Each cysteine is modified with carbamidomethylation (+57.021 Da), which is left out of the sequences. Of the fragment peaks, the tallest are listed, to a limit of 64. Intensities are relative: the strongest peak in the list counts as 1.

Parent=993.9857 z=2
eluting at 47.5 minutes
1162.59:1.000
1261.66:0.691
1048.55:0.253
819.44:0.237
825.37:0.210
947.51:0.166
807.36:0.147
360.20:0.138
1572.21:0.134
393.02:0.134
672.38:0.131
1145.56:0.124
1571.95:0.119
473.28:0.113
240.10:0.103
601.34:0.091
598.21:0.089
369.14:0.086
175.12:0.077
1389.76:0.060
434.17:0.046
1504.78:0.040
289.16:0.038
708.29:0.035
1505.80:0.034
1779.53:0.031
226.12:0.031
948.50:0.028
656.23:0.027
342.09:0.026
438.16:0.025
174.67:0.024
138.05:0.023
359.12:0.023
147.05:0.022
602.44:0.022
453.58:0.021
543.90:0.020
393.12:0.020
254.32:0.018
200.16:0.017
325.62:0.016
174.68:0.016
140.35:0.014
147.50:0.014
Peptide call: (pyro)-QQENDKVNTQFAQLANR (99%)
Modified residues: cyclisation to pyroglutamate on the N-terminus
Molecular formula: C83H131N27O30
Theoretical neutral mass: 1985.9555 Da
Bond coverage: 15 of 16
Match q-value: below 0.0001
Protein match: Putative alpha-actinin (A0A3Q0KE94)
Taxon: Schistosoma mansoni
Measured neutral mass: 1985.957 Da
Ions assigned:
175.12	y1
289.16	y2
360.20	y3
473.28	y4
601.34	y5
672.38	y6
819.44	y7
947.51	y8
1048.55	y9
1162.59	y10
1261.66	y11
1389.76	y12
1504.78	y13
240.10	b2
369.14	b3
598.21	b5
825.37	b7
1145.56	y10-17
708.29	b6-18
807.36	b7-18
359.12	int(END)

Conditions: The origin of the sample is Schistosoma mansoni. Recorded for this sample: material: esophageal fragment of adult worm; time: adult, 45 days after mouse infection. Protein cleavage by trypsin. The measurements were made on Q Exactive HF.